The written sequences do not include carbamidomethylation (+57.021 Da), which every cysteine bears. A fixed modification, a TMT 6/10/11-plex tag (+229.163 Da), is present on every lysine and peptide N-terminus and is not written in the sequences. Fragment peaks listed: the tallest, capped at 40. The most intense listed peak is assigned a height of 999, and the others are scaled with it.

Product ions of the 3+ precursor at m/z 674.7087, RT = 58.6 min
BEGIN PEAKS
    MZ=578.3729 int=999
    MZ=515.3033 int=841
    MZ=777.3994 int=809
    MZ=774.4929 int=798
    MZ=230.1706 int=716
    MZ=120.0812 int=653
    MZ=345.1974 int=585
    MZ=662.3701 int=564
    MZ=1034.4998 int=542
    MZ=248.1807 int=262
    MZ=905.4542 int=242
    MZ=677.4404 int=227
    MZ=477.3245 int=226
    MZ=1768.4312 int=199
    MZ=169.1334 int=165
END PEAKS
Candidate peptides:
  N[+0.9840]GIFDQEITPVTTK [near certain, 99%]
Elemental formula: C85[13C]8H150N18[15N]2O29
Calculated monoisotopic mass: 2021.1087 Da
Precursor mass error: -2.2 ppm
Share of listed intensity explained: 92%
Cleavages seen: 10 of 13
Assignments:
BEGIN PEAKS
    MZ=578.3729 int=999 assignment=y3
    MZ=515.3033 int=841 assignment=b3
    MZ=777.3994 int=809 assignment=b5
    MZ=774.4929 int=798 assignment=y5
    MZ=230.1706 int=716 assignment=intact tag
    MZ=120.0812 int=653 assignment=imm F
    MZ=345.1974 int=585 assignment=b1
    MZ=662.3701 int=564 assignment=b4
    MZ=1034.4998 int=542 assignment=b7
    MZ=248.1807 int=262 assignment=none
    MZ=905.4542 int=242 assignment=b6
    MZ=677.4404 int=227 assignment=y4
    MZ=477.3245 int=226 assignment=y2
    MZ=1768.4312 int=199 assignment=none
    MZ=169.1334 int=165 assignment=none
END PEAKS

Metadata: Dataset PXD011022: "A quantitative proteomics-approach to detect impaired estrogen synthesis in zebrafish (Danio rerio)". Derived from Danio rerio. Sample conditions: material: liver; time: 21 days exposure. The proteins had been digested by trypsin. Mass spectrometer: Q Exactive.